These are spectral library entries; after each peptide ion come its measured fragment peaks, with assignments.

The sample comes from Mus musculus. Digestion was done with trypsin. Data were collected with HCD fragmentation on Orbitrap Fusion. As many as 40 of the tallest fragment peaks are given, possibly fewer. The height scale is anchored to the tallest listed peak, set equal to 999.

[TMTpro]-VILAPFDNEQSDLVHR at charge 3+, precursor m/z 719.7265
120.081	92	imm(F)
173.499	308	?
175.119	233	y1
217.134	208	?
230.171	72	?
305.216	139	whole tag
312.179	198	y2
360.157	231	int PFD
376.290	118	a1
404.285	441	b1
411.247	87	y3
418.301	98	?
438.761	103	?
451.323	256	?
517.370	746	b2
524.333	265	y4
564.408	127	?
602.458	71	a3
603.244	81	int PFDNE
621.429	71	?
630.454	868	b3
639.360	90	y5
701.491	999	b4
726.392	270	y6
837.427	67	y7-NH3
848.437	78	?
854.451	249	y7
876.515	88	?
919.471	68	?
965.482	69	y8-H2O
983.494	137	y8
988.631	67	?
1021.661	90	?
1097.538	158	y9
1212.563	179	y10
1276.812	127	?
1277.811	193	?
1281.819	126	?
1283.829	134	?
1456.684	99	y12
P(correct): 99%

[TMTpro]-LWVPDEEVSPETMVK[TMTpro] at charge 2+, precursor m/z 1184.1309
173.493	396	?
173.503	999	?
183.701	55	?
230.171	136	?
251.204	55	?
305.215	289	whole tag
342.130	77	int PDE
357.114	59	?
390.306	149	a1
410.483	58	?
418.301	575	b1
440.284	123	?
451.322	448	y1
459.204	58	?
468.280	264	?
471.173	65	int PDEE
476.880	86	?
476.934	93	?
476.980	102	?
477.015	80	?
498.738	60	?
550.391	116	y2
566.346	68	?
576.384	126	a2
599.321	150	?
604.380	554	b2
668.029	71	?
675.455	97	a3
679.430	83	?
681.435	90	y3
686.351	172	?
703.449	566	b3
1008.573	250	y6
1095.608	76	y7
1453.744	74	?
1541.782	82	?
1664.836	102	y12
1665.848	200	y12 isotope
1776.357	74	?
1849.042	77	?
P(correct): 90%

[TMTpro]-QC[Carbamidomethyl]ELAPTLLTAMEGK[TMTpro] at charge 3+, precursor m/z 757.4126
120.081	120	?
136.076	130	?
149.545	211	?
149.555	265	?
149.565	470	?
149.575	231	?
149.584	151	?
159.092	136	?
173.496	110	?
173.504	100	?
181.098	168	?
230.171	126	?
274.693	108	?
305.216	147	whole tag
323.217	141	?
361.680	123	?
418.222	131	?
451.324	660	y1
453.739	104	?
508.346	295	y2
538.354	146	?
548.377	173	?
592.320	117	?
628.343	119	?
634.371	101	y9 2+
637.387	172	y3
645.430	224	?
670.342	423	?
722.350	290	b3
763.418	129	?
768.430	232	y4
769.411	180	?
835.435	273	b4
839.470	117	y5
878.451	362	?
905.467	101	?
906.473	999	b5
912.489	160	?
913.491	198	?
1086.563	101	b7-H2O
P(correct): 90%